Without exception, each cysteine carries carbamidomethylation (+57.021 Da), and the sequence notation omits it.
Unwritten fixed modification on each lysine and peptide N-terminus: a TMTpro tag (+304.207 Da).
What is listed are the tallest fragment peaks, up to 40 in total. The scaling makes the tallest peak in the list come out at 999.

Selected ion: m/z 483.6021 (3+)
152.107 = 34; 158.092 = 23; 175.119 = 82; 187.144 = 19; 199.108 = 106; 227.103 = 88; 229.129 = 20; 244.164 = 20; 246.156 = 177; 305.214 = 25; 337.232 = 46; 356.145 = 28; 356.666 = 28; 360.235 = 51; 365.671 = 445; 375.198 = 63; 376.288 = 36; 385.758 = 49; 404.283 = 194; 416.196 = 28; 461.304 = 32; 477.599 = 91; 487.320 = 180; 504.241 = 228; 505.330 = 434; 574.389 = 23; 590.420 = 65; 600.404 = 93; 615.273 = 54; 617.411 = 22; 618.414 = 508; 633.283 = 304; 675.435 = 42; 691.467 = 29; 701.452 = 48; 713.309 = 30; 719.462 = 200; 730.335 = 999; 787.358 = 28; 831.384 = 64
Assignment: VTLTPEEEAR
Posterior probability: 99%
Precursor error: +0.1 ppm | Bond coverage: 9 of 9 | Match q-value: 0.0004 | Species: Mus musculus
Identified fragments: y1-NH3 (158.09), y1 (175.12), TP internal (199.11), PE internal (227.10), y2-NH3 (229.13), y2 (246.16), whole tag (305.21), PEE internal (356.15), y6-H2O^2 (356.67), y6^2 (365.67), y3 (375.20), a1 (376.29), b1 (404.28), y7^2 (416.20), precursor-H2O^3 (477.60), b2-H2O (487.32), y4 (504.24), b2 (505.33), a3 (590.42), b3-H2O (600.40), y5-H2O (615.27), b3 (618.41), y5 (633.28), a4 (691.47), b4-H2O (701.45), y6-NH3 (713.31), b4 (719.46), y6 (730.34), y7 (831.38)

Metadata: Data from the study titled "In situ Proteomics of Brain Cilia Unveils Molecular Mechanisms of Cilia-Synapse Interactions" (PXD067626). Species sampled: Mus musculus. The sample: extract: streptavidin-enriched biotinylated proteins; fraction: fraction 1. The peptides come from proteins digested with trypsin. These are HCD spectra.